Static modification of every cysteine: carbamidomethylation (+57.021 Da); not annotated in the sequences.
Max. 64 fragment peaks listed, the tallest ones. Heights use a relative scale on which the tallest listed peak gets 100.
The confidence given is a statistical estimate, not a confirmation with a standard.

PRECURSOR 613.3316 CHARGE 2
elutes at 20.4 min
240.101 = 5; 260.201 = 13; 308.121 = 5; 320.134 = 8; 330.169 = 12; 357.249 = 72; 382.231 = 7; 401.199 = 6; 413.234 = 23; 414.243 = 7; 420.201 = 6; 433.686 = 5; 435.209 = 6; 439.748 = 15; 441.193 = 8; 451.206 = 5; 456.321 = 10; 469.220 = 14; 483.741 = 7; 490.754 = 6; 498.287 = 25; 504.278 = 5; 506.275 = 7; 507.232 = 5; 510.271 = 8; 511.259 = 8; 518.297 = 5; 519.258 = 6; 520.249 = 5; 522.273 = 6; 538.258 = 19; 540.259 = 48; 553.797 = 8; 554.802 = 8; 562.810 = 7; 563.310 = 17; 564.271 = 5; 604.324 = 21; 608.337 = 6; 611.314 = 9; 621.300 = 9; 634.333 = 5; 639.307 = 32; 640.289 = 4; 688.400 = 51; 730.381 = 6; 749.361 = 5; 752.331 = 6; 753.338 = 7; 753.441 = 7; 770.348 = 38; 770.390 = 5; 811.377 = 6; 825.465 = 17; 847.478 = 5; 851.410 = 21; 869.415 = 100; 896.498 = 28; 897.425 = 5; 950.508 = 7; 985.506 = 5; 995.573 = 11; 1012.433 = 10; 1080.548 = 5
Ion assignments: 260.20 [y2+]; 357.25 [y3+]; 456.32 [y4+]; 688.40 [y6+]; 825.47 [y7+]; 413.23 [y7++]; 896.50 [y8+]; 995.57 [y9+]; 498.29 [y9++]; 562.81 [y10++]; 330.17 [b3+]; 401.20 [b4+]; 538.26 [b5+]; 639.31 [b6+]; 770.35 [b7+]; 869.42 [b8+]; 435.21 [b8++]; 483.74 [b9++]; 439.75 [y8-H2O++]; 553.80 [y10-H2O++]; 520.25 [b5-H2O+]; 621.30 [b6-H2O+]; 752.33 [b7-H2O+]; 851.41 [b8-H2O+]; 611.31 [a6+]; 604.32 [parent-H2O++]; 441.19 [int AHTM]; 469.22 [int HTMV]
Best hit: TEVAHTMVPIK
Confidence in the match: almost certain, 99%
Other possibilities: none
Protein match: PhzF family phenazine biosynthesis protein (NU08_2976, A0A444VWZ9) | Location: 170-180

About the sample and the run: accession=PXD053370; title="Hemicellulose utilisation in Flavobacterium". Species of origin: Flavobacterium sp. F52. Sample details: material: whole cells; medium: minimal A medium with glucose. The digestion used trypsin. Analysis was carried out on Orbitrap Fusion.